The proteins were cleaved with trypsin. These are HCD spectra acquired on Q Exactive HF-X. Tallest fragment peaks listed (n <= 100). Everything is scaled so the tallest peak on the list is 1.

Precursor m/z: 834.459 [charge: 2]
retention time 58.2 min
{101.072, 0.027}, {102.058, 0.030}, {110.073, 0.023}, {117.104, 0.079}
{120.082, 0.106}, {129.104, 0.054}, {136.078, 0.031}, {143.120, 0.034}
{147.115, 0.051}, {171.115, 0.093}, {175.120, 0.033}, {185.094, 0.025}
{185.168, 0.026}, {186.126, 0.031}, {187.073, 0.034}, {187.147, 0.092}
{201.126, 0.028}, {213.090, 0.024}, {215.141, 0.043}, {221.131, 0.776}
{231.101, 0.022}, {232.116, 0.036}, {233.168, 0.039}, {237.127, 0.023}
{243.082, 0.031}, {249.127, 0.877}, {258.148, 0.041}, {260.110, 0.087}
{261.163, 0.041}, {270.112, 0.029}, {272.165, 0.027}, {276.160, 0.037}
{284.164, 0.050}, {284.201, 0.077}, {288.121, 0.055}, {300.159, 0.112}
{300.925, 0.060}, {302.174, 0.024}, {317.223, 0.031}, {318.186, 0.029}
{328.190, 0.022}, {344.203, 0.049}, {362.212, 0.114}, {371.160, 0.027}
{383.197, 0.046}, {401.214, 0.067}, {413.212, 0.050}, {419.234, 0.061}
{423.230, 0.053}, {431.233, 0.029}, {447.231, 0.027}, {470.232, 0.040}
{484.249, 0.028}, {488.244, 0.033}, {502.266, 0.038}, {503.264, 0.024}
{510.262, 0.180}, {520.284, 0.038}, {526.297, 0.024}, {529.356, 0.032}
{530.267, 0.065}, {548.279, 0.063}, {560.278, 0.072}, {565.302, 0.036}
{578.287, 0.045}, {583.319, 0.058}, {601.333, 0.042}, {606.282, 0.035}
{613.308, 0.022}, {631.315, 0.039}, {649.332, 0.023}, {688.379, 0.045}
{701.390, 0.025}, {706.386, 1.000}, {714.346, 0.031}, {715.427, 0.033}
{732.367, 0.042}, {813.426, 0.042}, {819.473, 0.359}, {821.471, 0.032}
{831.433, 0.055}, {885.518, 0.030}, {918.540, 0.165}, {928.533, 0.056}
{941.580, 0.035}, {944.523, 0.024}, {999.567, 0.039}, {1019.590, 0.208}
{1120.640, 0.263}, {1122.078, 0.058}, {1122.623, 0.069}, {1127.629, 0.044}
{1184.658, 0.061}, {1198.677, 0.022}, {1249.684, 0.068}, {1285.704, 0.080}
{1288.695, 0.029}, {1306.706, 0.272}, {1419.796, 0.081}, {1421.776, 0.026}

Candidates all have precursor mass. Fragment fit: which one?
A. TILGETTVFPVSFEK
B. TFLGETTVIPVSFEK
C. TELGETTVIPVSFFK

TFLGETTVIPVSFEK, labeled B. Matched b and y ions by option: 6 for A, 17 for B and 2 for C.

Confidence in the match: firm
What each peak is: 102.058: immonium E | 120.082: immonium F | 129.104: y1-18 | 147.115: y1 | 187.073: int(GE) | 201.126: int(TV) | 213.090: int(ET-18) | 221.131: a2 | 231.101: int(ET) | 233.168: int(FL-28) | 249.127: b2 | 258.148: y2-18 | 261.163: int(FL) | 270.112: int(GET-18) | 276.160: y2 | 284.164: int(PVS) | 288.121: int(GET) | 300.159: int(LGE) | 302.174: int(TTV) | 318.186: int(FLG) | 344.203: b3-18 | 362.212: b3 | 419.234: b4 | 423.230: y3 | 431.233: int(PVSF) | 447.231: int(FLGE) | 510.262: y4 | 520.284: a5 | 530.267: b5-18 | 548.279: b5 | 560.278: int(PVSFE) | 631.315: b6-18 | 649.332: b6 | 688.379: y6-18 | 701.390: y13-18^2+ | 706.386: y6 | 732.367: b7-18 | 819.473: y7 | 831.433: b8-18 | 918.540: y8 | 944.523: b9-18 | 1019.590: y9 | 1120.640: y10 | 1249.684: y11 | 1288.695: y12-18 | 1306.706: y12 | 1419.796: y13
Probably co-isolated: VAIVTGGGQGIGEGIALR, charge 2, m/z 834.49; its peaks: 171.115: b2 | 175.120: y1 | 284.201: b3 | 529.356: y5 | 1127.629: y12 | 1184.658: y13 | 1285.704: y14